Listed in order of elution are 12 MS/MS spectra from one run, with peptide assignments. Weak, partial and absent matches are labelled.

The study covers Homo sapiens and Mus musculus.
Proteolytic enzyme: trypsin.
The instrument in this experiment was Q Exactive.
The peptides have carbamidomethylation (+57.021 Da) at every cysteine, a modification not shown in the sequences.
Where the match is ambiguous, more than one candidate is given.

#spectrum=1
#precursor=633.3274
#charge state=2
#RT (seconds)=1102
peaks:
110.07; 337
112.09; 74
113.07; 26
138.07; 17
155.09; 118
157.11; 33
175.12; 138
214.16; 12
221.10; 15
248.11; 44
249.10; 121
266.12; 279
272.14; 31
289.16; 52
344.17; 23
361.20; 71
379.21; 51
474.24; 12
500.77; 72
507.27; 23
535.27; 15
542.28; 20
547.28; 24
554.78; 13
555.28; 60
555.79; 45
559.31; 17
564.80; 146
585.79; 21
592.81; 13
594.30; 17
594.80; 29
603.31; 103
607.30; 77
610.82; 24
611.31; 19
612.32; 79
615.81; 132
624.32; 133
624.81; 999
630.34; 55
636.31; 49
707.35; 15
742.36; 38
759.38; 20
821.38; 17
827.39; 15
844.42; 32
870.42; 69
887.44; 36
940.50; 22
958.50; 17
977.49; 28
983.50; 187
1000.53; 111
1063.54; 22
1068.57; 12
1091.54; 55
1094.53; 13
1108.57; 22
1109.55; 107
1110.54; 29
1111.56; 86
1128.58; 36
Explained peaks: 175.12 y1 | 289.16 y2 | 559.31 y4 | 630.34 y5 | 759.38 y6 | 887.44 y7 | 1000.53 y8 | 500.77 y8^2 | 1128.58 y9 | 564.80 y9^2 | 266.12 b2 | 379.21 b3 | 507.27 b4 | 636.31 b5 | 707.35 b6 | 821.38 b7 | 977.49 b8 | 1091.54 b9 | 157.11 y1-18 | 272.14 y2-17 | 542.28 y4-17 | 742.36 y6-17 | 870.42 y7-17 | 983.50 y8-17 | 1111.56 y9-17 | 555.79 y9-18^2 | 248.11 b2-18 | 249.10 b2-17 | 361.20 b3-18 | 1063.54 a9 | 624.32 parent-18^2 | 624.81 parent-17^2 | 110.07 imm(H) | 112.09 imm(R-17)
Likeliest peptide: HQLQEANRNR
Confidence in the match: near certain, 99%
Chemical formula: C50H84N22O17 | Calculated mass: 1264.6385 Da | Matched intensity: 76% | Bonds covered: 9 of 9 | Residues whose order the peaks leave open: none

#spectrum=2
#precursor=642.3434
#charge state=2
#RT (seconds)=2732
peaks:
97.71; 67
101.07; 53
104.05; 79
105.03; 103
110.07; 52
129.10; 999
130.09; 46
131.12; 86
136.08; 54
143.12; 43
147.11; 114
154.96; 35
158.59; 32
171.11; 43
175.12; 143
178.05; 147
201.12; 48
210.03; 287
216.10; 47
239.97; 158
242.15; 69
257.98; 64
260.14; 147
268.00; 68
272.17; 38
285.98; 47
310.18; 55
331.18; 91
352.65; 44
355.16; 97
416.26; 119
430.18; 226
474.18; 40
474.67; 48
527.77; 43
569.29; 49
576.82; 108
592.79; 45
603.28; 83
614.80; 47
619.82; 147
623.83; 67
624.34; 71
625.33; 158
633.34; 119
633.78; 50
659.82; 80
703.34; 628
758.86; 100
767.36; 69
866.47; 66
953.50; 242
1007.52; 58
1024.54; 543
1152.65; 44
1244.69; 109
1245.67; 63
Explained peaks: 147.11 y1 | 310.18 y2 | 866.47 y7 | 953.50 y8 | 1024.54 y9 | 1152.65 y10 | 576.82 y10^2 | 260.14 b2 | 331.18 b3 | 569.29 b10^2 | 129.10 y1-18 | 130.09 y1-17 | 1007.52 y9-17 | 633.34 parent-18^2 | 216.10 int ASG | 104.05 imm(M) | 136.08 imm(Y)
Likeliest peptide: MKASGTLREYK
Confidence in the match: near certain, 99%
Chemical formula: C55H94N16O17S | Calculated mass: 1282.6704 Da | Matched intensity: 42% | Bonds covered: 6 of 10 | Residues whose order the peaks leave open: G5-E9

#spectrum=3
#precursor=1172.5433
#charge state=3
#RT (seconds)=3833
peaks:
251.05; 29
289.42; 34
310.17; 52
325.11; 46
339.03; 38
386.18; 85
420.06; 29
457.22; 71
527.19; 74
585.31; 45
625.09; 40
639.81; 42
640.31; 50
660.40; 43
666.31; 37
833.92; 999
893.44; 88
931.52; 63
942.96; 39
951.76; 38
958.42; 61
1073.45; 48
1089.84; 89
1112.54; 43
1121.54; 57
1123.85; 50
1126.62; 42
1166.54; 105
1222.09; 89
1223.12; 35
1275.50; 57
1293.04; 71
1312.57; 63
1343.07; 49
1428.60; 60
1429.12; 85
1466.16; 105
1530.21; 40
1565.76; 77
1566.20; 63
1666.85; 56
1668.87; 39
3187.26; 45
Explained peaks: 660.40 y6 | 931.52 y9 | 893.44 y16^2 | 942.96 y17^2 | 1222.09 y22^2 | 1466.16 y26^2 | 1530.21 y27^2 | 1089.84 y29^3 | 386.18 b3 | 457.22 b4 | 585.31 b5 | 958.42 b8 | 1073.45 b9 | 1275.50 b11 | 1293.04 b22^2 | 1428.60 b25^2 | 1112.54 y20-17^2 | 1166.54 parent-18^3
Likeliest peptide: FTHAKEEDDSDQVEVPRDQENDVGDKQSAVK
Confidence in the match: very likely, 90%
Chemical formula: C145H227N43O59 | Calculated mass: 3514.6084 Da | Matched intensity: 36% | Bonds covered: 11 of 30 | Residues whose order the peaks leave open: F1-T2, E6-D8, S10-D11, Q12-E14, P16-D22, V23-D25, K26-K31

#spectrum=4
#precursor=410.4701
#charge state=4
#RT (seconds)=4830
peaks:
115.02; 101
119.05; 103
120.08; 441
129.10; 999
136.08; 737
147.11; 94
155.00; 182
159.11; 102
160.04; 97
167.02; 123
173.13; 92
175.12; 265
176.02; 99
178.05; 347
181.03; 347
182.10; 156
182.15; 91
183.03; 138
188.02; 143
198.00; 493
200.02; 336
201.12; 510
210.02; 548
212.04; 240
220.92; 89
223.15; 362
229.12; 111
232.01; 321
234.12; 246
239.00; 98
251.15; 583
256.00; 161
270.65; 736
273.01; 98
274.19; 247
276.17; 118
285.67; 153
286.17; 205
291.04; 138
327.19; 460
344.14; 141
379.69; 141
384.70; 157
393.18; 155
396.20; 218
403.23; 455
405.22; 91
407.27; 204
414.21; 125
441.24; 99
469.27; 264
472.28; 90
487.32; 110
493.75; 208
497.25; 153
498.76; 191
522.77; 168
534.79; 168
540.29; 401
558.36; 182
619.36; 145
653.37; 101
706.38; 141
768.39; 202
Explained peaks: 175.12 y1 | 274.19 y2 | 403.23 y3 | 540.29 y4 | 270.65 y4^2 | 653.37 y5 | 327.19 y5^2 | 768.39 y6 | 384.70 y6^2 | 441.24 y7^2 | 498.76 y8^2 | 251.15 b2 | 414.21 b3 | 379.69 b6^2 | 493.75 b8^2 | 396.20 b3-18 | 497.25 b4-18 | 223.15 a2 | 344.14 int DID | 136.08 imm(Y)
Likeliest peptide: HLYTKDIDIHEVR
Confidence in the match: near certain, 99%
Chemical formula: C73H115N21O22 | Calculated mass: 1637.8526 Da | Matched intensity: 39% | Bonds covered: 10 of 12 | Residues whose order the peaks leave open: H1-L2, T4-K5

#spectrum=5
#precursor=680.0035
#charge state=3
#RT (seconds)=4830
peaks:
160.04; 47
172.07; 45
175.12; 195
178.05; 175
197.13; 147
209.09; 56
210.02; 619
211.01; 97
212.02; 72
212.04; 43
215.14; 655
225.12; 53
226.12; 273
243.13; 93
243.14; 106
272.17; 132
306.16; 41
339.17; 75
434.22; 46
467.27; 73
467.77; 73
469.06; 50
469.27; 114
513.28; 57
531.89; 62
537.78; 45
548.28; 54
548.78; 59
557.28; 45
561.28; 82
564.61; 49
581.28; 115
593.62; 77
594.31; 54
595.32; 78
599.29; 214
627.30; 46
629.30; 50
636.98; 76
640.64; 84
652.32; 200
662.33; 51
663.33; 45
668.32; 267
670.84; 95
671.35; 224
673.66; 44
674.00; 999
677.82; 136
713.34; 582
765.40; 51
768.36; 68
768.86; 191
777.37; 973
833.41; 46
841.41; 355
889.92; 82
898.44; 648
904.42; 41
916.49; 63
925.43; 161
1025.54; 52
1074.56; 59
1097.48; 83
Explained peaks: 175.12 y1 | 306.16 y2 | 434.22 y3 | 581.28 y4 | 652.32 y5 | 765.40 y6 | 925.43 y7 | 1097.48 y9 | 627.30 y10^2 | 677.82 y11^2 | 713.34 y12^2 | 777.37 y13^2 | 841.41 y14^2 | 561.28 y14^3 | 898.44 y15^2 | 599.29 y15^3 | 243.13 b2 | 243.14 b4^2 | 557.28 b10^2 | 768.36 y13-18^2 | 768.86 y13-17^2 | 889.92 y15-17^2 | 225.12 b2-18 | 339.17 b3-18 | 467.27 b4-18 | 595.32 b5-18 | 548.28 b10-18^2 | 215.14 a2 | 674.00 parent-18^3 | 548.78 b10-18^2 M+1
Likeliest peptide: EINKQATRGDCLAFQMR
Confidence in the match: near certain, 99%
Chemical formula: C84H140N28O27S2 | Calculated mass: 2036.9884 Da | Matched intensity: 65% | Bonds covered: 14 of 16 | Residues whose order the peaks leave open: E1-I2, G9-D10

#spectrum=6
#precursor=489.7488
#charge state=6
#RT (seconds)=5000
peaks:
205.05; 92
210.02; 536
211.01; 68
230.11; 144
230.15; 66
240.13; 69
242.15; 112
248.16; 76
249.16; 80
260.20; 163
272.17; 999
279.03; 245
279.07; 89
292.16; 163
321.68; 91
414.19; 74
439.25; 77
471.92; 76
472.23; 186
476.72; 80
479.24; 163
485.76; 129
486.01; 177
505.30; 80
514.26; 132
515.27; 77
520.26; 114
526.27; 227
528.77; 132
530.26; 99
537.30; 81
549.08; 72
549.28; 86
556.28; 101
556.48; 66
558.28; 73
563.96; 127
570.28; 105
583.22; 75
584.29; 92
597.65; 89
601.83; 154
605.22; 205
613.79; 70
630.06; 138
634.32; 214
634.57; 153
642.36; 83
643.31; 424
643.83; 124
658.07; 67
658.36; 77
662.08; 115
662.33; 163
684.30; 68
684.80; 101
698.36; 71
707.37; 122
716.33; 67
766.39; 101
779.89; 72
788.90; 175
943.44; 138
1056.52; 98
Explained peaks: 248.16 y2 | 505.30 y4 | 642.36 y5 | 321.68 y5^2 | 943.44 y8 | 472.23 y8^2 | 1056.52 y9 | 528.77 y9^2 | 643.31 y11^2 | 707.37 y12^2 | 471.92 y12^3 | 788.90 y13^2 | 526.27 y13^3 | 563.96 y14^3 | 597.65 y15^3 | 230.15 y2-18 | 584.29 y10-17^2 | 634.32 y11-18^2 | 698.36 y12-18^2 | 779.89 y13-18^2 | 613.79 b11-18^2
Likeliest peptide: SALQHEKEGYTIYKTQLGEDHEKTK
Confidence in the match: very likely, 90%
Chemical formula: C128H201N35O44 | Calculated mass: 2932.4567 Da | Matched intensity: 31% | Bonds covered: 10 of 24 | Residues whose order the peaks leave open: S1-Y10, T15-Q16, G18-D20, E22-K23, T24-K25

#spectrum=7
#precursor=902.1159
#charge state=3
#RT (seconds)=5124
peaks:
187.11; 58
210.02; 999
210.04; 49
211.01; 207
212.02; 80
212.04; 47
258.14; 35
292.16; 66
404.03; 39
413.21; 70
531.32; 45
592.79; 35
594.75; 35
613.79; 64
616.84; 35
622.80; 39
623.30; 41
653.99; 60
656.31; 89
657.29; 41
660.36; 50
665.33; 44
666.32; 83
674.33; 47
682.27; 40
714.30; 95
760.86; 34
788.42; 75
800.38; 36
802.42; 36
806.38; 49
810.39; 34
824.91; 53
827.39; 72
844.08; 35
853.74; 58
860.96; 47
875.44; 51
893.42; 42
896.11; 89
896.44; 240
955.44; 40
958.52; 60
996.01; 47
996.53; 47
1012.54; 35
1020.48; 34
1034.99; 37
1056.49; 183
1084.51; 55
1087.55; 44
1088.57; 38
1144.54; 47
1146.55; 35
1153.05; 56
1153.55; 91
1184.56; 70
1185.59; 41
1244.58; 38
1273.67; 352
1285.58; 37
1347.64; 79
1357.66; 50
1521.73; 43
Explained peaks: 413.21 y3 | 714.30 y6 | 827.39 y7 | 955.44 y8 | 1056.49 y9 | 592.79 y10^2 | 1347.64 y11 | 674.33 y11^2 | 1084.51 y18^2 | 1153.05 y19^2 | 666.32 b6 | 1244.58 b11 | 622.80 b11^2 | 1357.66 b12 | 760.86 b13^2 | 824.91 b14^2 | 875.44 b15^2 | 996.01 b17^2 | 1146.55 b20^2 | 258.14 y2-18 | 665.33 y11-18^2 | 1144.54 y19-17^2 | 613.79 b11-18^2 | 896.11 parent-18^3 | 896.44 parent-17^3 | 623.30 b11^2 M+1 | 1153.55 y19^2 M+1
Likeliest peptide: SALQHEKEGYTIYKTQLGEDHEK
Confidence in the match: near certain, 99%
Chemical formula: C118H182N32O41 | Calculated mass: 2703.3140 Da | Matched intensity: 36% | Bonds covered: 11 of 22 | Residues whose order the peaks leave open: S1-Q4, K7-T11, G18-D20, H21-K23

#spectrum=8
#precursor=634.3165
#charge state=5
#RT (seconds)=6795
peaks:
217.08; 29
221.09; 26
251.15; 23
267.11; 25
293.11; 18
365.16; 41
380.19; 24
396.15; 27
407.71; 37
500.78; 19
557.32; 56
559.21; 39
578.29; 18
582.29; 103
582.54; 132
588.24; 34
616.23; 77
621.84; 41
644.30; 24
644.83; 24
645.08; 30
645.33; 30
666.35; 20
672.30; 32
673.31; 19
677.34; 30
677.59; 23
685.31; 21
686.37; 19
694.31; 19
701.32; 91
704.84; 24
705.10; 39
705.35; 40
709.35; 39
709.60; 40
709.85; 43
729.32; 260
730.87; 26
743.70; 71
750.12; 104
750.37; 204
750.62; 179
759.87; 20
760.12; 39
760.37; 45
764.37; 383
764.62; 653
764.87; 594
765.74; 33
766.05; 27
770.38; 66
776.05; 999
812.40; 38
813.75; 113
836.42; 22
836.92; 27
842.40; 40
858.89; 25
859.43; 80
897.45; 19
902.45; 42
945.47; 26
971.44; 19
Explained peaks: 500.78 y8^2 | 557.32 y9^2 | 621.84 y10^2 | 686.37 y11^2 | 836.42 y13^2 | 743.70 y18^3 | 776.05 y19^3 | 813.75 y20^3 | 859.43 y21^3 | 902.45 y22^3 | 945.47 y23^3 | 729.32 b6 | 365.16 b6^2 | 842.40 b7 | 701.32 a6 | 380.19 int EHI | 396.15 int EEH | 559.21 int YEEH | 836.92 y13^2 M+1
Likeliest peptide: LGYEEHIPGQTRDWNEELQTTRELPR
Confidence in the match: very likely, 90%
Chemical formula: C137H211N41O46 | Calculated mass: 3166.5432 Da | Matched intensity: 37% | Bonds covered: 11 of 25 | Residues whose order the peaks leave open: L1-Y3, G9-D13, W14-N15, Q19-R26

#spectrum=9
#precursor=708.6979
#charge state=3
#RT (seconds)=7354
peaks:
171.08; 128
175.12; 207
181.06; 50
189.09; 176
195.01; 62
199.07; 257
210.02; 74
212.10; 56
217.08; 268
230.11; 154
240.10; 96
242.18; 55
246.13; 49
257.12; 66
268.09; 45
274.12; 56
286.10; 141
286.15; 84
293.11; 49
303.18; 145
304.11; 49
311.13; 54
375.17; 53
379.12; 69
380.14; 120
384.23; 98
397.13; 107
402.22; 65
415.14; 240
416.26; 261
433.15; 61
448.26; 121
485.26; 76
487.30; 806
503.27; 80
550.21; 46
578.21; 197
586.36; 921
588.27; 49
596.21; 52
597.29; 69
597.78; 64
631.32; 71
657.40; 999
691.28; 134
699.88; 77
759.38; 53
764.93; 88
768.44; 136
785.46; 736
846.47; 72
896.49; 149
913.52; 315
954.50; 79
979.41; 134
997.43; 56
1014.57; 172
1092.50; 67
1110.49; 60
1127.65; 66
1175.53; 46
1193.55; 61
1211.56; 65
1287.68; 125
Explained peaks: 175.12 y1 | 303.18 y2 | 416.26 y3 | 487.30 y4 | 586.36 y5 | 657.40 y6 | 785.46 y7 | 913.52 y8 | 1014.57 y9 | 1127.65 y10 | 1287.68 y11 | 764.93 y13^2 | 846.47 y14^2 | 954.50 y16^2 | 217.08 b2 | 304.11 b3 | 433.15 b4 | 997.43 b8 | 1211.56 b10 | 286.15 y2-17 | 768.44 y7-17 | 896.49 y8-17 | 699.88 y12-17^2 | 199.07 b2-18 | 286.10 b3-18 | 415.14 b4-18 | 578.21 b5-18 | 979.41 b8-18 | 1092.50 b9-18 | 1193.55 b10-18 | 189.09 a2 | 212.10 int TQ-18 | 230.11 int TQ | 242.18 int LK | 246.13 int CL-28 | 257.12 int QQ | 274.12 int CL | 293.11 int EY | 375.17 int CLT | 380.14 int SEY | 402.22 int LKC | 503.27 int KCLT
Likeliest peptide: ESSEYLKCLTQQAVALQR
Confidence in the match: near certain, 99%
Chemical formula: C90H150N26O31S | Calculated mass: 2123.0681 Da | Matched intensity: 83% | Bonds covered: 15 of 17 | Residues whose order the peaks leave open: E1-S2, L6-K7

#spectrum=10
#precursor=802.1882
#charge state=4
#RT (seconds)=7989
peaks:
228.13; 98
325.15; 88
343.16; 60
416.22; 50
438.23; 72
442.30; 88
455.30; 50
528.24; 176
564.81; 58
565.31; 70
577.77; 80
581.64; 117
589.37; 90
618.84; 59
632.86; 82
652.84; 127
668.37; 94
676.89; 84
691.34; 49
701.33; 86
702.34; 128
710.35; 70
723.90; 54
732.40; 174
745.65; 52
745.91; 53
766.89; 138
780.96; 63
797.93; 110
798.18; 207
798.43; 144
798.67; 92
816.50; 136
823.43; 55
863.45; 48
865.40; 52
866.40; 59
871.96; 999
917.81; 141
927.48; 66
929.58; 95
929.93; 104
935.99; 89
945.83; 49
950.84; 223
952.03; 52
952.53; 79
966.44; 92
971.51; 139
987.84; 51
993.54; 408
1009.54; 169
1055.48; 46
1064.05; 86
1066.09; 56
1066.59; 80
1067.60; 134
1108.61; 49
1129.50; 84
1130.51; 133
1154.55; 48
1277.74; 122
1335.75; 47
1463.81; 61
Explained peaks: 863.45 y7 | 652.84 y11^2 | 710.35 y12^2 | 766.89 y13^2 | 823.43 y14^2 | 871.96 y15^2 | 581.64 y15^3 | 935.99 y16^2 | 971.51 y17^2 | 1064.05 y19^2 | 917.81 y25^3 | 950.84 y26^3 | 993.54 y27^3 | 228.13 b2 | 455.30 b4 | 632.86 b12^2 | 1335.75 b13 | 668.37 b13^2 | 1463.81 b14 | 732.40 b14^2 | 927.48 y16-17^2 | 723.90 b14-17^2 | 797.93 parent-17^4 | 798.18 parent-17^4 M+1 | 798.43 parent-17^4 M+2
Likeliest peptide: NIKVGRPSNIGQAQPIIDQLAEEARAFNR
Confidence in the match: very likely, 90%
Chemical formula: C138H229N45O43 | Calculated mass: 3204.7116 Da | Matched intensity: 55% | Bonds covered: 12 of 28 | Residues whose order the peaks leave open: N1-I2, G5-I10, G11-Q12, Q19-E22, E23-R29

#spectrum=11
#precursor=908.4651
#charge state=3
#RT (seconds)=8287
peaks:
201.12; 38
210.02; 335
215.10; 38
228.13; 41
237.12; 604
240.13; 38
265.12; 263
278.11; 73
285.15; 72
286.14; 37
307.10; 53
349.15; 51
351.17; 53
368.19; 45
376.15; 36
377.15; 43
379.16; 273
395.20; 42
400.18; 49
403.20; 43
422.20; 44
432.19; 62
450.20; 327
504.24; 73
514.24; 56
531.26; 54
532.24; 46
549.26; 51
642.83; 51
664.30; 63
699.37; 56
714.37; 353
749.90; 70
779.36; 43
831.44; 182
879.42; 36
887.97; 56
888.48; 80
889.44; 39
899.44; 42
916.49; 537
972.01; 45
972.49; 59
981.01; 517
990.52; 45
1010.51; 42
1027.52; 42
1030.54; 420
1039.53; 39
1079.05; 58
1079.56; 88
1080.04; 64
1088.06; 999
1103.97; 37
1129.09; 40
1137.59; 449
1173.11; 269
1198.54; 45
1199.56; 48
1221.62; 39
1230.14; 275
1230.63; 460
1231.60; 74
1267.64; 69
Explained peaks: 395.20 y3 | 714.37 y5 | 1027.52 y8 | 642.83 y11^2 | 699.37 y12^2 | 749.90 y13^2 | 831.44 y14^2 | 887.97 y15^2 | 916.49 y16^2 | 981.01 y17^2 | 1030.54 y18^2 | 1088.06 y19^2 | 1137.59 y20^2 | 1173.11 y21^2 | 1230.14 y22^2 | 265.12 b2 | 379.16 b3 | 450.20 b4 | 549.26 b5 | 664.30 b6 | 1010.51 y8-17 | 1267.64 y11-17 | 972.01 y17-18^2 | 972.49 y17-17^2 | 1079.05 y19-18^2 | 1079.56 y19-17^2 | 1129.09 y20-17^2 | 1221.62 y22-17^2 | 432.19 b4-18 | 531.26 b5-18 | 532.24 b5-17 | 237.12 a2 | 351.17 a3 | 422.20 a4 | 201.12 int TV | 215.10 int VD | 278.11 int YN | 285.15 int NAV | 286.14 int AVD | 349.15 int YNA | 400.18 int NAVD | 888.48 y15^2 M+1 | 1230.63 y22^2 M+1
Likeliest peptide: TYNAVDVEGLYTLGTVVVDYRGYR
Confidence in the match: near certain, 99%
Chemical formula: C123H187N31O39 | Calculated mass: 2722.3602 Da | Matched intensity: 85% | Bonds covered: 15 of 23 | Residues whose order the peaks leave open: T1-Y2, G14-V16, V17-D19, Y20-R21, G22-R24

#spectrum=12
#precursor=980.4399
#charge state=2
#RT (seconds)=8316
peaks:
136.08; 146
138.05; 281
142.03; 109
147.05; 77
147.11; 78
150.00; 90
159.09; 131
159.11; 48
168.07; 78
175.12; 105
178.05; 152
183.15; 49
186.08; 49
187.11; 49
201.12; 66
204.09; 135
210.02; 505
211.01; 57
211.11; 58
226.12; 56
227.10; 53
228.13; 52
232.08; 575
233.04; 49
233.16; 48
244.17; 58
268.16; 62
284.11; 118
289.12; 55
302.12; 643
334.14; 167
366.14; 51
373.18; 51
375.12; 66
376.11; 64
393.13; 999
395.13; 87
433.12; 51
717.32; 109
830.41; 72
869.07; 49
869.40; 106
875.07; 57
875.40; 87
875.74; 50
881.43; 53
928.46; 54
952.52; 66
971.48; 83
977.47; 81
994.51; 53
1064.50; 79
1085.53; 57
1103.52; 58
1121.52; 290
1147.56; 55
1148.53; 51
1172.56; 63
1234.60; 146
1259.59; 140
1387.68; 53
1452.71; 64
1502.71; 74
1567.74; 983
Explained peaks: 147.11 y1 | 1452.71 y12 | 1567.74 y13 | 393.13 b3 | 375.12 b3-18 | 136.08 imm(Y)
Likeliest peptide: TCMDVLRENQMYGTNK
Confidence in the match: toss-up, 60%